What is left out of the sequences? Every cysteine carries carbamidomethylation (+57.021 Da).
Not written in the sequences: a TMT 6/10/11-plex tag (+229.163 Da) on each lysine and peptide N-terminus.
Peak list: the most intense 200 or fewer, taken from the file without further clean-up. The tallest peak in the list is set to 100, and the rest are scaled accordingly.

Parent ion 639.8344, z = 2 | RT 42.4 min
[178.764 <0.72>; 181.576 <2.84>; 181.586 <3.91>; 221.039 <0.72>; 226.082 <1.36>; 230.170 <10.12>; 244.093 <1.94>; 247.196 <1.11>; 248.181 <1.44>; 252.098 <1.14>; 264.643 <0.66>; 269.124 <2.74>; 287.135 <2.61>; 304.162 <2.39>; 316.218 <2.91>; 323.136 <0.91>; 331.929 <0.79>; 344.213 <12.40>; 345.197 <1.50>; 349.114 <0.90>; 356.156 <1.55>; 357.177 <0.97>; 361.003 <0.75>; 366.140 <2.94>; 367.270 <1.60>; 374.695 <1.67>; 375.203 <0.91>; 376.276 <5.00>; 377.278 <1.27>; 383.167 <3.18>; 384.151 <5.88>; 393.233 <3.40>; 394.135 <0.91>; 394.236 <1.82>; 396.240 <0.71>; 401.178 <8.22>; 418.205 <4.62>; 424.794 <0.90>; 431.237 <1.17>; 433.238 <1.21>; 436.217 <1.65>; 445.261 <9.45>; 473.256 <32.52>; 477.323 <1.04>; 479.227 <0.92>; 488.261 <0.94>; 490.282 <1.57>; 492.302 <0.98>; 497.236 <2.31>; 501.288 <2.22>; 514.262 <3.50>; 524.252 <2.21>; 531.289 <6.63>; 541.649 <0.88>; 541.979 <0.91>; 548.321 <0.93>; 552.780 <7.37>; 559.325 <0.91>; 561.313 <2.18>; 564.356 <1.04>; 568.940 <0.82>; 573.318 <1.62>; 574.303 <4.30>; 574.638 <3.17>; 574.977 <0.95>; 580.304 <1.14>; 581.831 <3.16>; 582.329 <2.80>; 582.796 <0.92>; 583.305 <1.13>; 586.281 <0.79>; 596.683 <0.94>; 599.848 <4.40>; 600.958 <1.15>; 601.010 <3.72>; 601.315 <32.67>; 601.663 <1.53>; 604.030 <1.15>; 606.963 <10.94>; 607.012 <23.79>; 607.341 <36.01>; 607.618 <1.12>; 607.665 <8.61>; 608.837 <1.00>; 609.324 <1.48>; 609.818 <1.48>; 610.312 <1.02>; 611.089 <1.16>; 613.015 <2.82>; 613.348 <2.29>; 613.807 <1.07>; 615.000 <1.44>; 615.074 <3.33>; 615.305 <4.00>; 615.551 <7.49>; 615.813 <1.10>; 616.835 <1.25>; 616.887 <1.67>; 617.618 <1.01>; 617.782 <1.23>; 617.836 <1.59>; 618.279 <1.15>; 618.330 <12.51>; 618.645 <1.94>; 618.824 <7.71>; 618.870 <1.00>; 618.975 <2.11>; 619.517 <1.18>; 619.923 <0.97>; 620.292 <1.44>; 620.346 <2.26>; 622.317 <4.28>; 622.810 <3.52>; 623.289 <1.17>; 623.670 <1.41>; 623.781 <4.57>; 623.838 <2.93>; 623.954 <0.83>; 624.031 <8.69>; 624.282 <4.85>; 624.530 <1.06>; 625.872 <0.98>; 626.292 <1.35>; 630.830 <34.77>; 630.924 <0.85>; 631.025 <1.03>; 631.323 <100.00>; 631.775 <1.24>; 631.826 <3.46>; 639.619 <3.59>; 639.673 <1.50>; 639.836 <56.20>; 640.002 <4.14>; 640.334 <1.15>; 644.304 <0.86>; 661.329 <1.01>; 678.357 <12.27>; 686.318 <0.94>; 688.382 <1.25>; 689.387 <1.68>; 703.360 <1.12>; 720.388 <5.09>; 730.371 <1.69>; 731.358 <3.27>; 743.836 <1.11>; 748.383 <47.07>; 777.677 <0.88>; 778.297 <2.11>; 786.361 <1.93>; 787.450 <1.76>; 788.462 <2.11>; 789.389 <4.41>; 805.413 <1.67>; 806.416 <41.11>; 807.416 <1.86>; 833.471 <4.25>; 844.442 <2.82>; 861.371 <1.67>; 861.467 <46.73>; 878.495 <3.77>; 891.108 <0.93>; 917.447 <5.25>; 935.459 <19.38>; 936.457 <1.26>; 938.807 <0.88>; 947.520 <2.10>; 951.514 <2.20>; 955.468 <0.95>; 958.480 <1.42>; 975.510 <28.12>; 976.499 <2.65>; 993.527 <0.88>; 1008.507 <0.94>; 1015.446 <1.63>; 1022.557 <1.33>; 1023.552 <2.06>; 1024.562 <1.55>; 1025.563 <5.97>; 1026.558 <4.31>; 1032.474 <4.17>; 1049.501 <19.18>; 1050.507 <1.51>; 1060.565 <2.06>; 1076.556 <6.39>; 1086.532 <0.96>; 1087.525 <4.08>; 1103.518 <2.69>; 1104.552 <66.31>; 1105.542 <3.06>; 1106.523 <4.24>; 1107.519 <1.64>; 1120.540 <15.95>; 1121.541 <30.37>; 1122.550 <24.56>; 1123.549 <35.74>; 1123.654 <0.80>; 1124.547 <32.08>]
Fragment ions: y_2+ 304.162, y_3+ 418.205, y_4+ 531.289, y_5+ 678.357, y_6+ 806.416, y_7+ 935.459, b_1+ 344.213, b_2+ 473.256, b_3+ 601.315, b_4+ 748.383, b_5+ 861.467, b_6+ 975.510, b_7+ 1104.552, y_2-NH3+ 287.135, y_3-NH3+ 401.178, y_4-NH3+ 514.262, y_5-NH3+ 661.329, y_6-NH3+ 789.389, y_7-H2O+ 917.447, b_3-H2O+ 583.305, b_4-H2O+ 730.371, b_4-NH3+ 731.358, b_5-NH3+ 844.442, b_6-NH3+ 958.480, b_7-NH3+ 1087.525, a_1+ 316.218, a_2+ 445.261, a_3+ 573.318, a_4+ 720.388, a_5+ 833.471, a_6+ 947.520, a_7+ 1076.556, prec-H2O++ 630.830, prec-NH3++ 631.323, prec++ 639.836, internal NE-H2O 226.082, internal NE 244.093, internal LNE 357.177, internal FLN 375.203, tag ion 230.170, prec-NH3++ isotope 631.826, prec++ isotope 640.334, y_6+ isotope 807.416, y_7+ isotope 936.457
Interpretation: NEQFLNER [near certain, 99%]
Mass error: -1.9 ppm | Explained intensity: 54% | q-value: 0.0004

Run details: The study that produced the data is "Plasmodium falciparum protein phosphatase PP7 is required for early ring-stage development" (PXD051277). The sample comes from Plasmodium falciparum 3D7. The study examines the role of the calcium-dependent phosphatase PP7 in asexual blood-stage Plasmodium falciparum using a rapamycin-inducible DiCre gene disruption line. Schizonts from vehicle (DMSO) and rapamycin-treated PP7-HA:loxP parasites (five replicates each) were pooled into one TMT10plex set for phosphoproteomics, so each run mixes both conditions. Sample conditions: strain: 3D7 DiCre PP7-HA:loxP; material: schizonts (saponin-lysed parasite pellet); medium: RPMI 1640 with Albumax II in human erythrocytes; extract: SMOAC phosphopeptide enrichment, basic reversed-phase fractionation; tmt channels: vehicle (DMSO) vs rapamycin-induced PP7 disruption, 5 each; fraction: fraction 4. Enzymatic digestion was performed using trypsin. Acquired on Orbitrap Eclipse with CID.